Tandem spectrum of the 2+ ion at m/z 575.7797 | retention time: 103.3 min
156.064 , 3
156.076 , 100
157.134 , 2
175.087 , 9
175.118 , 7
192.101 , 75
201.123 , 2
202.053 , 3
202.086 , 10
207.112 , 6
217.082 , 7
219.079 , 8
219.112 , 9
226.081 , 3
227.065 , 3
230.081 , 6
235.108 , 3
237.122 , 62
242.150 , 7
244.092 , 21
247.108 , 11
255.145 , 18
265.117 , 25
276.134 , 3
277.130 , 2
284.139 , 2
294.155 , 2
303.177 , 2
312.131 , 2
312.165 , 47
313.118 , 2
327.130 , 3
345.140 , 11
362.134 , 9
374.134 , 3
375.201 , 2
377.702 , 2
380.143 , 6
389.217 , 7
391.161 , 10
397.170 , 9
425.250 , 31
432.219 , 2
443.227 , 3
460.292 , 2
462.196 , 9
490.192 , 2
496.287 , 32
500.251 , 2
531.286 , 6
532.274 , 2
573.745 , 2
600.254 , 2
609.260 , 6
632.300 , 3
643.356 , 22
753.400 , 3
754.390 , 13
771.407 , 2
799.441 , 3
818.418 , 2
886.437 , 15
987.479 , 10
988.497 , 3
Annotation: y1 +H at 156.076; y2 +V at 255.145; y3 +G at 312.165; y4 +L at 425.250; y5 +A at 496.287; y6 +F at 643.356; y7 +Q at 771.407; y8 +D at 886.437; y9 +T at 987.479; b2 +YT at 265.117; b3 +D at 380.143; y3-H2O at 294.155; y7-NH3 at 754.390; b2-H2O at 247.108; b3-H2O at 362.134; b4-H2O at 490.192; a2 at 237.122; int(TD) at 217.082; int(FA) at 219.112; int(ALG) at 242.150; int(DQ) at 244.092; int(QF) at 276.134; int(TDQ-H2O) at 327.130; int(TDQ) at 345.140; int(FALG) at 389.217; int(DQF) at 391.161; int(DQFA) at 462.196
Proposed peptides:
* YTDQFALGVH (0.99)
Calculated monoisotopic mass: 1149.5455 Da; Explained intensity: 70%; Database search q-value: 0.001; Residues whose order the peaks leave open: none

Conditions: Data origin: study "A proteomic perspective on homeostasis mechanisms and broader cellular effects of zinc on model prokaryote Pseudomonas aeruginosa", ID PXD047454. In terms of species, the sample is from Pseudomonas aeruginosa PAO1. Sample details: material: cells; medium: M9 minimal medium; time: 16 h (mid-log phase). enzyme=trypsin. The instrument used was Q Exactive.